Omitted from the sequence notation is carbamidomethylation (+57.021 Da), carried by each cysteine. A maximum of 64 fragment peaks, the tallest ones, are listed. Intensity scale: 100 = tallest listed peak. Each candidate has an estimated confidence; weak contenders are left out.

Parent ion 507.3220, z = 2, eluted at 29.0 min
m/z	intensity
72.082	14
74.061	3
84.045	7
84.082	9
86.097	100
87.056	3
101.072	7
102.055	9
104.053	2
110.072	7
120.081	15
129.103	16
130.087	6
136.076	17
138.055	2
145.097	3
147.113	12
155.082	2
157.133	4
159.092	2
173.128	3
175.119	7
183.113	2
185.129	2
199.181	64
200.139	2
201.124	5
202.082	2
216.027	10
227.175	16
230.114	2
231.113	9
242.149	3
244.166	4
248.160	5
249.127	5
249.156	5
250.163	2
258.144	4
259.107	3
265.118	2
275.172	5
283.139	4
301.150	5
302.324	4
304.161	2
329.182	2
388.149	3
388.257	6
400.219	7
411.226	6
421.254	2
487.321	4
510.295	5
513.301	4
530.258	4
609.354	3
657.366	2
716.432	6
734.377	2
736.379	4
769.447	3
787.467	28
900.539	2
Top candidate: LIATQVLQK
Confidence: 0.99
Close rivals: none found
Elemental formula: C46H84N12O13
Precursor error: +1.3 ppm
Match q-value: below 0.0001
Organism: Giardia duodenalis
Precursor neutral mass: 1012.629 Da
What each peak is: 86.10 -> immonium L/I | 199.18 -> a2 | 787.47 -> y7 | 129.10 -> y1-H2O | 227.18 -> b2 | 72.08 -> immonium V | 147.11 -> y1 | 84.08 -> immonium K-NH3 | 84.05 -> immonium Q-NH3 | 400.22 -> int ATQV | 101.07 -> immonium Q | 130.09 -> y1-NH3 | 388.26 -> y3 | 716.43 -> y6 | 275.17 -> y2 | 301.15 -> int ATQ | 510.30 -> b5-NH3 | 258.14 -> y2-NH3 | 157.13 -> int IA-CO | 244.17 -> y4^2 | 487.32 -> y4 | 283.14 -> int ATQ-H2O | 769.45 -> y7-H2O | 242.15 -> int LQ | 609.35 -> b6-NH3 | 74.06 -> immonium T | 185.13 -> int IA | 900.54 -> y8 | 230.11 -> int TQ | 329.18 -> int TQV

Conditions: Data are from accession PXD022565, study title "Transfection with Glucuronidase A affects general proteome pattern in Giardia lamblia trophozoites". Taxon: Giardia duodenalis assemblage B. Experimental condition: strain: WBC6; material: trophozoites; genotype: wild type (untransfected); medium: modified TYI-S-33. Proteolytic enzyme: trypsin. The peptide ions were fragmented by HCD; the mass spectrometer was Q Exactive HF.